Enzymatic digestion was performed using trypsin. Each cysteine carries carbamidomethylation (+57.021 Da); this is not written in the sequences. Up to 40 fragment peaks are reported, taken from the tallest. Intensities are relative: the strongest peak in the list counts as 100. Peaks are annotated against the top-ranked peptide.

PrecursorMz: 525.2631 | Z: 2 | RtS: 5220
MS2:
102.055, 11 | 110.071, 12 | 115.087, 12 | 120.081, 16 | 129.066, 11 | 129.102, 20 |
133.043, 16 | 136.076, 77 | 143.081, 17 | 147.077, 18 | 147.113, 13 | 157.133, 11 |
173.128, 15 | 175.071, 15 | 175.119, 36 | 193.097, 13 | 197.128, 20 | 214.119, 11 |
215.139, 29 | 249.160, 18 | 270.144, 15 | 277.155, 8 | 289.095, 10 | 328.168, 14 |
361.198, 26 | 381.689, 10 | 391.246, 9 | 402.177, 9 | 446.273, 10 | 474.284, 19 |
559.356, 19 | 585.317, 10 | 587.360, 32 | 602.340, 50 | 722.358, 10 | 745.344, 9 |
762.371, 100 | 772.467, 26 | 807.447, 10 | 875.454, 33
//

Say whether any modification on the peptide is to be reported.
None.

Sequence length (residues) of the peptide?
8 residues.

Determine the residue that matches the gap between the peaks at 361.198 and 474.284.
The residue matching the gap of 113.086 is leucine or isoleucine (L/I), residue mass 113.084.

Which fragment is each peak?
y1 +R at 175.119 | y2 +W at 361.198 | y3 +L at 474.284 | y4 +Q at 602.340 | y5 +C at 762.371 | y5^2 at 381.689 | y6 +L at 875.454 | b2 +SS at 175.071 | y4-NH3 at 585.317 | y5-NH3 at 745.344 | b3-H2O at 270.144 | a2 at 147.077 | int CQ at 289.095 | int LCQ at 402.177 | immonium C(cam) at 133.043

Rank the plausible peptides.
1. SSLCQLWR: 0.99

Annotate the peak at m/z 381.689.
m/z 381.689 is assigned as y5^2, that is, the last 5 residues (CQLWR), charge 2+.

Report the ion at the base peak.
m/z 762.371 is assigned as y5, that is, the last 5 residues (CQLWR), charge 1+.

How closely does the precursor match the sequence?
Theory gives m/z 525.2635; the error is then -0.7 ppm.

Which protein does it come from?
Uncharacterized aarF domain-containing protein kinase 5 (Adck5, Q80V03), residues 395 to 402.